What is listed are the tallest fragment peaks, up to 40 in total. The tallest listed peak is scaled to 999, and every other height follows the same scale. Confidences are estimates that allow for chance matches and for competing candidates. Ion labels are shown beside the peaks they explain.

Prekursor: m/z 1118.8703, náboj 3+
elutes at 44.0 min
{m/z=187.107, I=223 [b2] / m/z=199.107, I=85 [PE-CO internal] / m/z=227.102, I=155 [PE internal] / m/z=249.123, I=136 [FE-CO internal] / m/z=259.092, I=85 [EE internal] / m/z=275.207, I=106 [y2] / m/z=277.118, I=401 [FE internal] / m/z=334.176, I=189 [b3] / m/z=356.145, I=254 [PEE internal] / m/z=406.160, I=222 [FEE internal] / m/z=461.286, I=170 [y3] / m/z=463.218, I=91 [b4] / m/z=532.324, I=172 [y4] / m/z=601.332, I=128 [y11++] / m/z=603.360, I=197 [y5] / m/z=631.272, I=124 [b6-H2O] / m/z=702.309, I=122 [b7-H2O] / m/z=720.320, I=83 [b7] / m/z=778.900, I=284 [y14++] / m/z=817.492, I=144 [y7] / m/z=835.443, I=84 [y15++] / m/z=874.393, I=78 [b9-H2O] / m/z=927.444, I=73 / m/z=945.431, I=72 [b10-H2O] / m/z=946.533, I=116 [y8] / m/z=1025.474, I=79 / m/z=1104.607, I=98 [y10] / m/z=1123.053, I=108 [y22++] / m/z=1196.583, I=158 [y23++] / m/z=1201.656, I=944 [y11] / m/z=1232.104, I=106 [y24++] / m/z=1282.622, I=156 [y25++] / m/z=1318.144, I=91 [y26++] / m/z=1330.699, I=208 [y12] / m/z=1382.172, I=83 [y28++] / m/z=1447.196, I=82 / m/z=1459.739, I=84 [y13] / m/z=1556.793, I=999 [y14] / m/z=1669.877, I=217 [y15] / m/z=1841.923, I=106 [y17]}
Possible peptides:
  SVFEEGAATAFGSTGTGDLPEEPSAETLAAWKK	very strong, 99%
Precursor mass error: -1.5 ppm
Share of listed intensity explained: 97%
Backbone bonds with an ion: 22 of 32
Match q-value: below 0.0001
Organism: Chaetomium thermophilum
Stretches of unproven order: S1-V2, G6-A7, G12-T16, G17-D18, S24-A25, T27-L28

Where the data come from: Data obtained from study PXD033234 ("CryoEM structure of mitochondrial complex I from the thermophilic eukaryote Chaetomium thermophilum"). The sample was taken from Thermochaetoides thermophila. The sample was digested using trypsin. The spectra come from Orbitrap Fusion Lumos, and fragmentation was by HCD.